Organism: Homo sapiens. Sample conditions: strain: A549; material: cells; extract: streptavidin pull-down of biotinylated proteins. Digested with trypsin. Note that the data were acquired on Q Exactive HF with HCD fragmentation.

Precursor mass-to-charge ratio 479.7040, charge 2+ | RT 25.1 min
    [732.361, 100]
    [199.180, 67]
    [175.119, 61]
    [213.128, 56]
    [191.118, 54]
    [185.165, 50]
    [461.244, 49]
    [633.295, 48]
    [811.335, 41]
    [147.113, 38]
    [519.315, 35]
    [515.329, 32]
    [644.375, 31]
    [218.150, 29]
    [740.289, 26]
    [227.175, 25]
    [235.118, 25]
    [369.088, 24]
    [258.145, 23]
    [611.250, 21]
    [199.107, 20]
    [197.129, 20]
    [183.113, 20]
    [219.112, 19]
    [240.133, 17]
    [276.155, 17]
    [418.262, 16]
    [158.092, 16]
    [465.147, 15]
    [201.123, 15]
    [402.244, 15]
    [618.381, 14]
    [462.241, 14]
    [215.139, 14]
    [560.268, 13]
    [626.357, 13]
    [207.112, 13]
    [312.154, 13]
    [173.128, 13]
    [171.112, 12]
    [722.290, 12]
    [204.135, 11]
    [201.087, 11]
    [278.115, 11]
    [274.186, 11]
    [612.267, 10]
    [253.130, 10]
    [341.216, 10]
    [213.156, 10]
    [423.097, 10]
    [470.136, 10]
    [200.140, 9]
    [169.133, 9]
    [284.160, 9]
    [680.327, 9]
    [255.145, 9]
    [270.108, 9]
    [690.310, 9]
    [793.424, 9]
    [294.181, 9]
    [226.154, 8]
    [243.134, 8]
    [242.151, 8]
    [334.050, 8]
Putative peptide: FAEC[Cysteinyl]LEK (90%)
Molecular formula: C40H63N9O14S2
Calculated monoisotopic mass: 957.3936 Da
Precursor mass error: -0.1 ppm
Matched intensity: 18%
Bonds covered: 5 of 6
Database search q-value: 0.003
Protein match: Serine/arginine repetitive matrix protein 1 (SRRM1, Q8IYB3)
Organism: Homo sapiens
Precursor neutral mass: 957.393 Da
Fragment ions:
- y1, 147.113
- y2, 276.155
- y4, 611.250
- y5, 740.289
- y6, 811.335
- b2, 219.112
- y2-H2O, 258.145
- y5-H2O, 722.290
- a2, 191.118